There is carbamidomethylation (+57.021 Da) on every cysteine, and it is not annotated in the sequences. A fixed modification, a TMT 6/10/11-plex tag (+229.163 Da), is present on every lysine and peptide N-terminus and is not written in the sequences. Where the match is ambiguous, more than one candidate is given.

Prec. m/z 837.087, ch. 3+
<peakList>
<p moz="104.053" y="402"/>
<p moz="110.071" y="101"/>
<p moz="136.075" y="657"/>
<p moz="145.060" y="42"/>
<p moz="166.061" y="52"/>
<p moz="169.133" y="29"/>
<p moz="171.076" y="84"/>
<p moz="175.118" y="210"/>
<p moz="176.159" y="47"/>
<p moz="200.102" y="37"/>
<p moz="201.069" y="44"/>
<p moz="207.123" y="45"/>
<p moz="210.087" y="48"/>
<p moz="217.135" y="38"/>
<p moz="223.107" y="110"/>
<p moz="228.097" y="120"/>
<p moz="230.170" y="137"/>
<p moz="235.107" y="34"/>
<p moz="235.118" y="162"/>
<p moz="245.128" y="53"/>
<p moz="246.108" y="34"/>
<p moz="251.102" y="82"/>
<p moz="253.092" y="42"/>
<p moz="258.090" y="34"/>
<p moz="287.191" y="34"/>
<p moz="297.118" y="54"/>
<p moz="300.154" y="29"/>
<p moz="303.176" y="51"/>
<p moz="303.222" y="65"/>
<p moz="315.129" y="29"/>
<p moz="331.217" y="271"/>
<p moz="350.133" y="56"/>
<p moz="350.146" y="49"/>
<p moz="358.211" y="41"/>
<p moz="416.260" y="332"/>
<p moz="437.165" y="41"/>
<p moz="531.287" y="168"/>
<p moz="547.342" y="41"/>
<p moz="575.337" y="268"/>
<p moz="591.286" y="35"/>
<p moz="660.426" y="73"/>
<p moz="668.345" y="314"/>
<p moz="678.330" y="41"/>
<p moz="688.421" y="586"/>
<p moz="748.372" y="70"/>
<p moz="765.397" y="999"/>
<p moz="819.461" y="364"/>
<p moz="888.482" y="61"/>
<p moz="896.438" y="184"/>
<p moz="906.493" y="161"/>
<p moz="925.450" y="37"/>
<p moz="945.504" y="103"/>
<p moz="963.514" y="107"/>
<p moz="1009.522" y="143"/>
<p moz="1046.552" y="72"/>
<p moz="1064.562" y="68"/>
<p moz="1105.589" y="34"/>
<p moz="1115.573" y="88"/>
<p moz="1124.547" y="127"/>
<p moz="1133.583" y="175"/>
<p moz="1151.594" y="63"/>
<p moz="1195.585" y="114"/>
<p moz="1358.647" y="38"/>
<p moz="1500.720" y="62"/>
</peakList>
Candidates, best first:
1) TPFLMSGTSYADLMPHDLQR	0.99
Theoretical neutral mass: 2508.2344 Da
Explained intensity: 92%
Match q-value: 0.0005
Measured neutral mass: 2508.239 Da
Residues the ladder does not order: P2-F3
Fragment annotation:
104.053,imm(M)
110.071,imm(H)
136.075,imm(Y)
145.060,SG internal
175.118,y1
207.123,PH-CO internal
217.135,PF-CO internal
223.107,SY-CO internal
228.097,SGT-H2O internal
230.170,tag ion
235.107,YA internal
235.118,PH internal
245.128,PF internal
246.108,SGT internal
251.102,SY internal
253.092,HD internal
300.154,ADL internal
303.176,y2
303.222,a1
331.217,b1
350.133,YAD internal
350.146,PHD internal
358.211,PFL internal
416.260,y3
437.165,SYAD internal
531.287,y4
547.342,a3
575.337,b3
591.286,PHDLQ internal
660.426,a4
668.345,y5
688.421,b4
748.372,y6-NH3
765.397,y6
819.461,b5
888.482,b6-H2O
896.438,y7
906.493,b6
945.504,b7-H2O
963.514,b7
1009.522,y8
1046.552,b8-H2O
1064.562,b8
1124.547,y9
1133.583,b9-H2O
1151.594,b9
1195.585,y10
1358.647,y11
1500.720,b12

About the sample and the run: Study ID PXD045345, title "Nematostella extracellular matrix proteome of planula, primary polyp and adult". The specimen is from Nematostella vectensis. Recorded for this sample: material: decellularized mesoglea (extracellular matrix). The proteins underwent trypsin digestion. The instrument was Q Exactive.